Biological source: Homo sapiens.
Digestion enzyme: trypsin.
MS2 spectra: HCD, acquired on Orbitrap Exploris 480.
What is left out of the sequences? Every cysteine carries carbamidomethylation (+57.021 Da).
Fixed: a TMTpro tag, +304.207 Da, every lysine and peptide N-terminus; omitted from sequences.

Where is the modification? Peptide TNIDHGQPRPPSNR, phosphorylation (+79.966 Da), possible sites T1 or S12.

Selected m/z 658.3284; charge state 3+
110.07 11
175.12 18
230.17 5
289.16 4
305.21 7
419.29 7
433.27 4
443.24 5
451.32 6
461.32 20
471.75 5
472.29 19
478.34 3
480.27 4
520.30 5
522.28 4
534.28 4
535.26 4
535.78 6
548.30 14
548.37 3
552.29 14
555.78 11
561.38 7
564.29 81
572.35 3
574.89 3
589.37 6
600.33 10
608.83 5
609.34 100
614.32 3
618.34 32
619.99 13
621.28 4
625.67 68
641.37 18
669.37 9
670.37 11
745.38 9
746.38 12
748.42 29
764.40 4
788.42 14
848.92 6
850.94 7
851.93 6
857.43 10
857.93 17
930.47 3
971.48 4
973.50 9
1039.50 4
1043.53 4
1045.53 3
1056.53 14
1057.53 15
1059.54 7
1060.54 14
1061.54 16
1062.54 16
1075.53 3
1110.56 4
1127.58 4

Site = S12; peptide = TNIDHGQPRPPS[Phospho]NR. For b2 at 520.30, b7++ at 535.78 and b4 at 748.42, S12 gives a match and placement on T1 gives none.

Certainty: secure
Peak identities: [(110.07, "H immonium"), (175.12, "y1"), (289.16, "y2"), (305.21, "tag ion"), (443.24, "b5++"), (471.75, "b6++"), (520.30, "b2"), (535.78, "b7++"), (552.29, "y5-H3PO4"), (564.29, "y10-H3PO4++"), (625.67, "prec-H3PO4+++"), (748.42, "b4"), (850.94, "b13-H3PO4++"), (1127.58, "y10-H3PO4")]